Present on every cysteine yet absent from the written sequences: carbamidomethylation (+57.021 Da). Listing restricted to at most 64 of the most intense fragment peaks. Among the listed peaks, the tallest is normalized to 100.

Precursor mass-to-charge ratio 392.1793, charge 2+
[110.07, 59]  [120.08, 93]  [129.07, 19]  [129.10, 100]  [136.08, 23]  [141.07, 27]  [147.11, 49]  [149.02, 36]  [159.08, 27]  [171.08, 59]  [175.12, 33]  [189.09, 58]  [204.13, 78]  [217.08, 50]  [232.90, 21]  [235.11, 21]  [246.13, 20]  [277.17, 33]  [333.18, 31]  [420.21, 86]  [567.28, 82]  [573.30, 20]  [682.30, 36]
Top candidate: TDFSEGK 99%
Error: -0.8 ppm; Share of listed intensity explained: 64%; Protein's organism: Homo sapiens; Residues the ladder does not order: none
Explained peaks:
m/z 147.11: y1
m/z 204.13: y2
m/z 333.18: y3
m/z 420.21: y4
m/z 567.28: y5
m/z 682.30: y6
m/z 217.08: b2
m/z 129.10: y1-H2O
m/z 189.09: a2
m/z 235.11: int(FS)
m/z 120.08: imm. F

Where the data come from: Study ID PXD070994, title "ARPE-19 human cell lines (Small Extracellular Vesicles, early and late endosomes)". This one is from Homo sapiens. Fractions in SDS/DTT were cleaned with 8 M urea on filter columns, reduced and alkylated, then trypsin-digested overnight. Nano-LC on in-house C18 columns with a 113 min gradient, positive-mode top-15 DDA HCD on an Orbitrap; label-free. The sample: strain: ARPE-19; material: late endosomes; genotype: wild type. Enzyme used for proteolysis: trypsin. Data acquired on Q Exactive HF.